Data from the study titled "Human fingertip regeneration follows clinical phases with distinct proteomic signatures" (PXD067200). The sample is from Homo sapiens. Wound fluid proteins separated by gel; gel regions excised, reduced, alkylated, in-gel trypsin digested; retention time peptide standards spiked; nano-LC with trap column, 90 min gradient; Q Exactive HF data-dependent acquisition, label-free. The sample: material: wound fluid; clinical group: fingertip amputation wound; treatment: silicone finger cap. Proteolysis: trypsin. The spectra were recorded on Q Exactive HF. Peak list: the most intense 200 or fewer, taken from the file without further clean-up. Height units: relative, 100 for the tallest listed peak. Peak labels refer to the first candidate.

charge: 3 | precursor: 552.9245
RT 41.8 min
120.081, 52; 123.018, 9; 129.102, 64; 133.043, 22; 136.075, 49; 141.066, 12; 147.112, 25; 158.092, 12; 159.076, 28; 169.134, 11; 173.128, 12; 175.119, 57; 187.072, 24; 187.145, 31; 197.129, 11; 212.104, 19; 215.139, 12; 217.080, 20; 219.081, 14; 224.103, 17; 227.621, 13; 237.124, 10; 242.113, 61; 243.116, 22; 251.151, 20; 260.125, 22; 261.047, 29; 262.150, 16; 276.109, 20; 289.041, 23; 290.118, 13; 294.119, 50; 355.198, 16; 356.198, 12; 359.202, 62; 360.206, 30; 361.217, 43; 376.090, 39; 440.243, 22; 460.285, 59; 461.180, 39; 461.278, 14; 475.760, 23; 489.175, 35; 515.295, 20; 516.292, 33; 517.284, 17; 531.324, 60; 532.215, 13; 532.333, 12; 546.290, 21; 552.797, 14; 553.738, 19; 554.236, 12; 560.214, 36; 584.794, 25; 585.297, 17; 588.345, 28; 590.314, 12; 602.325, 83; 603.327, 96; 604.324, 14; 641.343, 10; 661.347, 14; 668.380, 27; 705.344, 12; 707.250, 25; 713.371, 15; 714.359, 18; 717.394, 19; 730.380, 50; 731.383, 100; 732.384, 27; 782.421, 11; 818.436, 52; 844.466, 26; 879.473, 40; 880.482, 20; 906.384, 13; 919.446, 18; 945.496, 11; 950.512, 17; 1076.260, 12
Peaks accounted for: 175.119 (y1 +R), 262.150 (y2 +S), 361.217 (y3 +V), 460.285 (y4 +V), 531.324 (y5 +A), 668.380 (y6 +H), 782.421 (y7 +N), 879.473 (y8 +P), 440.243 (y8++), 950.512 (y9 +A), 475.760 (y9++), 584.794 (y11++ +AM[Oxidation]), 641.343 (y12++ +L), 376.090 (b3 +SC[Trioxidation]H), 489.175 (b4 +L), 560.214 (b5 +A), 707.250 (b6 +M[Oxidation]), 158.092 (y1-NH3), 552.797 (y11-CH4SO++), 461.180 (a4), 532.215 (a5), 290.118 (internal-AM[Oxidation]A), 585.297 (y11++ 13C), 880.482 (y8 13C)
Top hit: SC[Trioxidation]HLAM[Oxidation]APNHAVVSR (strong)
Elemental formula: C66H109N23O23S2; Theoretical neutral mass: 1655.7508 Da; Error: +0.5 ppm; Source protein: Lactotransferrin (LTF, P02788); Location: 607-621; Observed mass: 1655.752 Da; Stretches of unproven order: S1-H3